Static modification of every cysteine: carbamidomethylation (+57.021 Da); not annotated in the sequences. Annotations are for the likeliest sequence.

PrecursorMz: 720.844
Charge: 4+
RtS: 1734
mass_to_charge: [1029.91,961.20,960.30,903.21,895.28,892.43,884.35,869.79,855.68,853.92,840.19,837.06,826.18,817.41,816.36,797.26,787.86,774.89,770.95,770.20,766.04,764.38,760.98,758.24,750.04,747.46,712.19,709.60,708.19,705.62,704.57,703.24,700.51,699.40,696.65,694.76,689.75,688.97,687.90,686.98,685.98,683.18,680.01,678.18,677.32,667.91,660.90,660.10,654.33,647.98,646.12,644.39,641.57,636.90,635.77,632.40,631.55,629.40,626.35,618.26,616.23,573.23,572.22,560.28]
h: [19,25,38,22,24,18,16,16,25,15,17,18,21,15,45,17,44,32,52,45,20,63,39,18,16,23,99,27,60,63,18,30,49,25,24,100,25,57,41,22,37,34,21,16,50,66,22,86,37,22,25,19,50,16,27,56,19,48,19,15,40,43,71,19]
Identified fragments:
572.22 b4
626.35 y12++
629.40 b10++
677.32 y13++
816.36 y7
817.41 y7 iso1
892.43 b15++
960.30 y9
First choice: NRWDETPKTERDTPGHGSGWAETPR
Estimated probability: 99%
PTMs: none; Intensity explained: 14%; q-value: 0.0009; Precursor neutral mass: 2879.347 Da; Order not shown by the fragments: N1-D4, E5-E10, R11-D12, P14-G15, G17-S18, G19-R25

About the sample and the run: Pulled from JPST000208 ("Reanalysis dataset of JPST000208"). The sample derives from Homo sapiens. Sample conditions: material: cultured cells; health: colorectal cancer; mixed cell lines: SW480 (non-metastatic) and SW620 (metastatic). The enzyme used for digestion was trypsin. Spectrometer: LTQ Orbitrap Velos. Fragment masses are of low resolution, good to about 0.5 m/z.